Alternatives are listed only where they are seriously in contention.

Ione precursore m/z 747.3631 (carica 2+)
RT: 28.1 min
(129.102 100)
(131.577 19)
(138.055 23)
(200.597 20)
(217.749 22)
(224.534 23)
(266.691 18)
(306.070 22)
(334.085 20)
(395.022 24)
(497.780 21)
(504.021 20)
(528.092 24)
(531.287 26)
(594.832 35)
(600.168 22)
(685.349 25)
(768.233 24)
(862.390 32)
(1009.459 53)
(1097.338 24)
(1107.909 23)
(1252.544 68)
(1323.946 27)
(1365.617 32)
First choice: KLNEFSEDINER, 0.90
Elemental formula: C63H100N18O24
Precursor error: -2.8 ppm
Intensity explained: 28%
Bond coverage: 5 of 11
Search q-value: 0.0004
Protein match: DUF4393 domain-containing protein (Fjoh_4287, A5FBW8)
Location: 92-103
Organism: Flavobacterium johnsoniae
Observed mass: 1492.712 Da
Identified fragments:
mz,ion
531.287,y(4)
862.390,y(7)
1009.459,y(8)
1252.544,y(10)
1365.617,y(11)

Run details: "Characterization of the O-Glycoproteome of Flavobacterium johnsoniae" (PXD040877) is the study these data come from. The sample was sourced from Flavobacterium johnsoniae UW101. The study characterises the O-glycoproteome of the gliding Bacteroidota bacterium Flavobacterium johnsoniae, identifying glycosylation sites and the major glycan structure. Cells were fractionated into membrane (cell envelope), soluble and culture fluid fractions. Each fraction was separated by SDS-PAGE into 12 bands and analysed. Sample details: strain: UW101; extract: SDS-PAGE gel bands, trypsin digest. The peptides result from digestion with trypsin. Note that the instrument was Orbitrap Fusion Lumos.